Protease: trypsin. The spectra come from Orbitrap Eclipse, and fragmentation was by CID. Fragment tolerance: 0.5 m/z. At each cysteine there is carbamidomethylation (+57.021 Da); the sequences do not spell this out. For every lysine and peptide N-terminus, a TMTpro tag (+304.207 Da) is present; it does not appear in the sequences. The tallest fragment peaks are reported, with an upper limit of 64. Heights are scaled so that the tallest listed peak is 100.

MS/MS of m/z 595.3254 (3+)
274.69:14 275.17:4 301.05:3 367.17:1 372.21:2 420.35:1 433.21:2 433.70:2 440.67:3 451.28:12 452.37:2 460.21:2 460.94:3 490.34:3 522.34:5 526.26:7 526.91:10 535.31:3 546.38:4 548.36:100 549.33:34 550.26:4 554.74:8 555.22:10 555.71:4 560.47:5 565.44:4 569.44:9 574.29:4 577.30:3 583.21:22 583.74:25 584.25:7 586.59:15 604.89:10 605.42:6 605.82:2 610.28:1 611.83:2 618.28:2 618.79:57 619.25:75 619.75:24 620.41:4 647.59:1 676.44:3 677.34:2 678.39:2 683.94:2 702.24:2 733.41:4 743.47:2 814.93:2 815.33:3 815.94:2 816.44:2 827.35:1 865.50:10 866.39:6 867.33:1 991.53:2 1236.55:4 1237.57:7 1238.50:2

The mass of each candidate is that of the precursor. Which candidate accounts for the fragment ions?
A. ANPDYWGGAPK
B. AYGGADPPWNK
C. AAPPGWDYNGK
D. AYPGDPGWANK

ANPDYWGGAPK, candidate A. How many b and y ions does each candidate match? 13 for A, 2 for B, 2 for C and 4 for D.

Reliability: secure, 99%
Annotation:
- y2++, 274.69
- y1, 451.28
- y1 13C, 452.37
- b2, 490.34
- b6++, 526.26
- y2, 548.36
- y2 13C, 549.33
- b7++, 555.22
- b3-H2O, 569.44
- b8-H2O++, 574.29
- b8++, 583.74
- b9++, 618.79
- y3, 619.25
- y4, 676.44
- b4, 702.24
- y5, 733.41
- b5, 865.50
- b5 13C, 866.39
- b9, 1236.55